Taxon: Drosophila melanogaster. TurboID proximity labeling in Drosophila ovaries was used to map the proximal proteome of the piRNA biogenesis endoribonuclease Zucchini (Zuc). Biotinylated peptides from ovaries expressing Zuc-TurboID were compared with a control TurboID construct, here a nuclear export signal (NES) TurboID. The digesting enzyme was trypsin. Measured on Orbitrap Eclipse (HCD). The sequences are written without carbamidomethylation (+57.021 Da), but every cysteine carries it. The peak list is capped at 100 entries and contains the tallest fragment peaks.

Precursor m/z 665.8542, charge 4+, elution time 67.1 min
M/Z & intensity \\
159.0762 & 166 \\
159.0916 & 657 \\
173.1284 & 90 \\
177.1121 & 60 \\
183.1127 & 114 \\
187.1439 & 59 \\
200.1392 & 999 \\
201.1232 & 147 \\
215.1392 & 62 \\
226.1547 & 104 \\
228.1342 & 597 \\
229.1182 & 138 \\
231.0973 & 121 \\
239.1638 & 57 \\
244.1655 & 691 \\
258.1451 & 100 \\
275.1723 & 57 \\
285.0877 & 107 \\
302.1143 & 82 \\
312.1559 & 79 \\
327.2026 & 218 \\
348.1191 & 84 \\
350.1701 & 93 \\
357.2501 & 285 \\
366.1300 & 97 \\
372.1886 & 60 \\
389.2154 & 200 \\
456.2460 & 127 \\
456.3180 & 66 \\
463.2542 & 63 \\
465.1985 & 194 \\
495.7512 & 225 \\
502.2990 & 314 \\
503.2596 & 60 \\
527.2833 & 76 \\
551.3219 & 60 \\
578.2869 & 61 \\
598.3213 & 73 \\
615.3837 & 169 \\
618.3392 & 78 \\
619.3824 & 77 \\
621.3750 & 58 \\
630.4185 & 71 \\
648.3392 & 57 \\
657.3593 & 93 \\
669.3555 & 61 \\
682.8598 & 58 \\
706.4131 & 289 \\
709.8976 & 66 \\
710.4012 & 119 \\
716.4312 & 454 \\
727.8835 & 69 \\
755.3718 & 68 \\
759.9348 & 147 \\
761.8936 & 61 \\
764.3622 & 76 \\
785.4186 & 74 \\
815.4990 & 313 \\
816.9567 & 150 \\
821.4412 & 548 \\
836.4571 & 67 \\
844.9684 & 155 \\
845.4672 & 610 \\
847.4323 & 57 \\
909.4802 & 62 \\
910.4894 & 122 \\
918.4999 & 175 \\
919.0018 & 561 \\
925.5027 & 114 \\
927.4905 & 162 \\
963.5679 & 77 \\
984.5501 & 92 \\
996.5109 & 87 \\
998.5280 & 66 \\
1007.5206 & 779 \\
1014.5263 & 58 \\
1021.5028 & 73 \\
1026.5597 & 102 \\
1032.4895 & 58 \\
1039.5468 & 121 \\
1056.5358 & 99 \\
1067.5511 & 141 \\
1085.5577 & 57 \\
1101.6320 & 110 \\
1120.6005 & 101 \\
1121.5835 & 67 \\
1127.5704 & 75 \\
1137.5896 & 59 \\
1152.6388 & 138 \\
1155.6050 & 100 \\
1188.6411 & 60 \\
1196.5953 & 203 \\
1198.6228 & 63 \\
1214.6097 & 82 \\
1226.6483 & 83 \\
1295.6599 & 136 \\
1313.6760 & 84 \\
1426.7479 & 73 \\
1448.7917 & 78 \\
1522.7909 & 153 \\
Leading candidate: NIVEAAAVRDITEASIWDSYVLPK [very high]
Mods: none | Chemical formula: C120H190N30O38 | Monoisotopic mass: 2659.3857 Da | Explained intensity: 52% | Cleavages seen: 16 of 23 | From protein: Small ribosomal subunit protein eS26 (RpS26, P13008) | Residues: 43-66 | Precursor neutral mass: 2659.388 Da | Residues whose order the peaks leave open: N1-I2, V8-D10, T12-S15, P23-K24
Matched peaks: 159.0916 immonium W, 173.1284 int. SI-CO, 183.1127 int. SI-H2O, 187.1439 int. IT-CO, 200.1392 a2, 201.1232 int. SI, 215.1392 int. IT, 226.1547 y2-H2O, 228.1342 b2, 229.1182 int. VE, 231.0973 int. TE, 244.1655 y2, 302.1143 int. WD, 327.2026 b3, 348.1191 int. DSY-H2O, 350.1701 int. SYV, 357.2501 y3, 366.1300 int. DSY, 456.2460 b4, 456.3180 y4, 463.2542 int. SYVL, 465.1985 int. DSYV, 495.7512 y8-NH3++, 527.2833 b5, 598.3213 b6, 618.3392 b12-H2O++, 619.3824 y5, 669.3555 b7, 682.8598 b13-H2O++, 706.4131 y6, 761.8936 b15-H2O++, 821.4412 y7, 1007.5206 y8, 1021.5028 b19++, 1039.5468 b10, 1067.5511 y19++, 1120.6005 y9, 1152.6388 b11, 1522.7909 b15-H2O
Probably co-isolated: SAFGNVNRWFVTILNQK (3+), giving 159.0762 b2, 275.1723 y2, 389.2154 y3, 502.2990 y4, 615.3837 y5, 716.4312 y6, 815.4990 y7